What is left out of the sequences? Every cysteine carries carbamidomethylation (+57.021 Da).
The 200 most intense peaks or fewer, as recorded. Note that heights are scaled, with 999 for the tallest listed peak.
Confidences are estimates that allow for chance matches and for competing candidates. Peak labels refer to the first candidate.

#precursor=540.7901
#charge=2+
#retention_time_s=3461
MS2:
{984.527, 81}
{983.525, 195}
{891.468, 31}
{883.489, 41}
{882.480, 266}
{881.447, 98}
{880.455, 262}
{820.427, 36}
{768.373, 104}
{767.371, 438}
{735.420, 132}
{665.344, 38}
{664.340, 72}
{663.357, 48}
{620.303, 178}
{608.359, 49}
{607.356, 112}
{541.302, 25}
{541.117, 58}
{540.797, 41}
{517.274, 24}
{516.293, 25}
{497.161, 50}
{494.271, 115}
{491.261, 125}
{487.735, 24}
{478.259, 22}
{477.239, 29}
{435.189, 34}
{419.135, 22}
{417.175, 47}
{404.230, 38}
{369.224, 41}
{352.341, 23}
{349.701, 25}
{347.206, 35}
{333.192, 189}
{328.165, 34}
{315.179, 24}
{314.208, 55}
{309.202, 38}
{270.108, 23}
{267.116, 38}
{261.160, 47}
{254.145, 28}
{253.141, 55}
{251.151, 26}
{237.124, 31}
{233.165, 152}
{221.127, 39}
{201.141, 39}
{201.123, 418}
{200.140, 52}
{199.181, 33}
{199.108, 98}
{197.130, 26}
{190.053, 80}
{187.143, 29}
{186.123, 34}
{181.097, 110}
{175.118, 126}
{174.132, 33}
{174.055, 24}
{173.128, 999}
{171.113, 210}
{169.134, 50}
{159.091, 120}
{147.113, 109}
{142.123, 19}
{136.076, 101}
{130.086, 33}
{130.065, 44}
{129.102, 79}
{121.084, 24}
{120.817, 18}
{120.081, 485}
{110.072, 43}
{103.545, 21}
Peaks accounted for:
  147.113 y1
  333.192 y2
  404.230 y3
  491.261 y4
  620.303 y5
  767.371 y6
  880.455 y7
  201.123 b2
  314.208 b3
  129.102 y1-H2O
  130.086 y1-NH3
  315.179 y2-H2O
  173.128 a2
  233.165 int(IF-CO)
  261.160 int(IF)
  435.189 int(FESA)
  120.081 immonium F
  159.091 immonium W
  121.084 immonium F isotope
  174.132 a2 isotope
  768.373 y6 isotope
Possible identities:
1. SLIFESAWK [0.99]
PTMs: none
Formula: C52H77N11O14
Theoretical neutral mass: 1079.5651 Da
Explained intensity: 55%
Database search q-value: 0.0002
Source protein: TRAF3-interacting protein 1 (Traf3ip1, Q149C2)
Position in protein: 499-507
Species: Mus musculus
Precursor neutral mass: 1079.566 Da
Residues whose order the peaks leave open: S1-L2

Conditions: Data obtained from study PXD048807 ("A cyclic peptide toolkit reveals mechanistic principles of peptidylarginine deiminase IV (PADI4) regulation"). The sample originates from Mus musculus. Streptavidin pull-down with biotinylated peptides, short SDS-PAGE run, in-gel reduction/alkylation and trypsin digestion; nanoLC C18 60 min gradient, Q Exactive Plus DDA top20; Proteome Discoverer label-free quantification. Conditions of this sample: strain: E14 mouse embryonic stem cells; material: cell lysate; genotype: stable expression of human PADI4; extract: cyclic peptide pull-down. The digest was prepared with trypsin. Tandem mass spectra were obtained by HCD.